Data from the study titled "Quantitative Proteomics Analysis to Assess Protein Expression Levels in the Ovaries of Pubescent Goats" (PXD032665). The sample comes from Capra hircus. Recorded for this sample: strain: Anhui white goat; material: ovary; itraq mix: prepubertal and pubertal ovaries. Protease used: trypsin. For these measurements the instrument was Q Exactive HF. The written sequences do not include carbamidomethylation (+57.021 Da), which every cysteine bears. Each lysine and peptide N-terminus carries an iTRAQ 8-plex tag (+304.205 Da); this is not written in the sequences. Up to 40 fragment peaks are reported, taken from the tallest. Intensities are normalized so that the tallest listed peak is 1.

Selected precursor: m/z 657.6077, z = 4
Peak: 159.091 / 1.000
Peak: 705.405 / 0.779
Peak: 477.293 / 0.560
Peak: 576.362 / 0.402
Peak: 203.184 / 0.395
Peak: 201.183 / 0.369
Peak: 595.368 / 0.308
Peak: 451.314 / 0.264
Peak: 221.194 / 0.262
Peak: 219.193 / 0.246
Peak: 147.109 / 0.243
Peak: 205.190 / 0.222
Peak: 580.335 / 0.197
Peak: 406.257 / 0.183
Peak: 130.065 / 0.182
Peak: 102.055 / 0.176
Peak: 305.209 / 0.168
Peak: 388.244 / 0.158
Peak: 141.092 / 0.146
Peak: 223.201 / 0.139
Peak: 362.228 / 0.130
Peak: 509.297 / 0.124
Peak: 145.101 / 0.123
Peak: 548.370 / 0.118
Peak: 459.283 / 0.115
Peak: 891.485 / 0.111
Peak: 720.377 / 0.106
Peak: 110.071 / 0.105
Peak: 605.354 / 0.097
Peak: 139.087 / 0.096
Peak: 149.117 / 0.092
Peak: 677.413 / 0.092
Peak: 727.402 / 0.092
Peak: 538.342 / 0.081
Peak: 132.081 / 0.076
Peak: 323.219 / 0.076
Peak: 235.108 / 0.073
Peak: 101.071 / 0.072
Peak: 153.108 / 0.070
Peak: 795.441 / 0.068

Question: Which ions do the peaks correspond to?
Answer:
101.071	immonium Q
102.055	immonium E
159.091	immonium W
305.209	whole tag
406.257	b1
451.314	y1
459.283	b2-H2O
477.293	b2
538.342	y2
548.370	a3
576.362	b3
595.368	y3
605.354	internal DGK
677.413	a4
705.405	b4
720.377	internal DGKD
795.441	y9²⁺
891.485	b5

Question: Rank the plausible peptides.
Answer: TAVEWFDGKDFQGSK
Est. probability: 0.99

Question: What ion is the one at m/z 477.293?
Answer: The signal at m/z 477.293 is annotated b2: the first 2 residues (TA), charge 1+.

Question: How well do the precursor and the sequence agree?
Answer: Computed m/z 657.6113, giving -5.4 ppm error.

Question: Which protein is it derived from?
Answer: RNA-binding protein EWS (EWSR1, A0A8C2PJN6), residues 430 to 444.

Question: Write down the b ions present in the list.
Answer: b1, b2, b3, b4 and b5.